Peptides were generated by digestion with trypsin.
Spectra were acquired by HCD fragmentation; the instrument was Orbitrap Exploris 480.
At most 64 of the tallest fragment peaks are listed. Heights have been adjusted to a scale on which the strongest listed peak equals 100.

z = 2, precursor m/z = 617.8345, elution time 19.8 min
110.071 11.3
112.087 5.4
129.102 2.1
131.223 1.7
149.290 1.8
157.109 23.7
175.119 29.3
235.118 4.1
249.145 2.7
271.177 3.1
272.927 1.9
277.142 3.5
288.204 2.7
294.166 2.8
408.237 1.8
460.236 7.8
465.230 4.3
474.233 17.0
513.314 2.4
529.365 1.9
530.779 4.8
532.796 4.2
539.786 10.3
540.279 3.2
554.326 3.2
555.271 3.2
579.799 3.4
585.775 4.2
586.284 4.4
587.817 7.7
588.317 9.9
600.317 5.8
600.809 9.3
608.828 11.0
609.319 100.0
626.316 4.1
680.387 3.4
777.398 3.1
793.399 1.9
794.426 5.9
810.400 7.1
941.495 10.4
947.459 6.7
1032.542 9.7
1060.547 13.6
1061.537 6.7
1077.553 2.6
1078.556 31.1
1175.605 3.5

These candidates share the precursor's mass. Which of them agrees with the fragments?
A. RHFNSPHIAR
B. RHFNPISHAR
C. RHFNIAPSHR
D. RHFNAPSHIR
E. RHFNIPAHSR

D, which is RHFNAPSHIR. Matched fragment ions of the b and y series: 10 for A, 10 for B, 10 for C, 15 for D and 10 for E.

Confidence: 99%
Fragment annotation:
175.119,y1
288.204,y2
680.387,y6
794.426,y7
941.495,y8
1078.556,y9
539.786,y9²⁺
294.166,b2
555.271,b4
626.316,b5
810.400,b7
947.459,b8
474.233,b8²⁺
1060.547,b9
530.779,b9²⁺
157.109,y1-H2O
271.177,y2-NH3
408.237,y3-NH3
777.398,y7-NH3
1061.537,y9-NH3
277.142,b2-NH3
465.230,b8-H2O²⁺
1032.542,a9
608.828,p-H2O²⁺
609.319,p-NH3²⁺
110.071,imm. H
112.087,imm. R-NH3